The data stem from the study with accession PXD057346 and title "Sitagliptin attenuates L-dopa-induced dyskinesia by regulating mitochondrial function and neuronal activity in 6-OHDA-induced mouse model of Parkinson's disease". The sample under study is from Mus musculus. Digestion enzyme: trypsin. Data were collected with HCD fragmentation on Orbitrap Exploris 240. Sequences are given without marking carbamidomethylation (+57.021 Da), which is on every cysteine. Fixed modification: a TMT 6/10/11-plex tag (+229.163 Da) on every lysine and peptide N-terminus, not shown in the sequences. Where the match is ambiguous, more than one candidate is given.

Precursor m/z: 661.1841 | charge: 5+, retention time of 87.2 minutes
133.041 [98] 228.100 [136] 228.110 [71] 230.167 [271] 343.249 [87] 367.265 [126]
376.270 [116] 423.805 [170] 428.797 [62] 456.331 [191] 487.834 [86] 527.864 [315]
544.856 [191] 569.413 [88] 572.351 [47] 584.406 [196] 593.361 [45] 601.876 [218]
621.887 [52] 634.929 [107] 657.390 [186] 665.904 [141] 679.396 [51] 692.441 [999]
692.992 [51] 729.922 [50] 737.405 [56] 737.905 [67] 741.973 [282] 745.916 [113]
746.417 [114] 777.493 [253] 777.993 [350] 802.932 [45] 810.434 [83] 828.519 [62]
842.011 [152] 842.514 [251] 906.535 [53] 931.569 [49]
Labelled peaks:
y1 +K	376.270
y2^2 +K	367.265
y3^2 +L	423.805
y4^2 +Q	487.834
y5^2 +N	544.856
y6^2 +N	601.876
y7^2 +Q	665.904
y8^2 +C	745.916
y9^2 +E	810.434
b1 +L	343.249
b2 +L	456.331
b3 +I	569.413
b5^2 +QK	527.864
b6^2 +L	584.406
b7^2 +T	634.929
b8^2 +D	692.441
b9^2 +V	741.973
b10^2 +A	777.493
b11^2 +E	842.011
b12^2 +E	906.535
y6-NH3^2	593.361
y7-NH3^2	657.390
y8-NH3^2	737.405
imm. C(cam)	133.041
whole tag	230.167
y8-NH3^2+i	737.905
y8^2+i	746.417
b10^2+i	777.993
b11^2+i	842.514
Candidate: LLIQKLTDVAEECQNNQLKK - 0.99
Modifications: only the fixed ones | Chemical formula: C134[13C]16H257N33[15N]4O42S | Calculated mass: 3300.9251 Da | Precursor error: -12.4 ppm | Intensity explained: 89% | Precursor neutral mass: 3300.884 Da | Stretches of unproven order: Q4-K5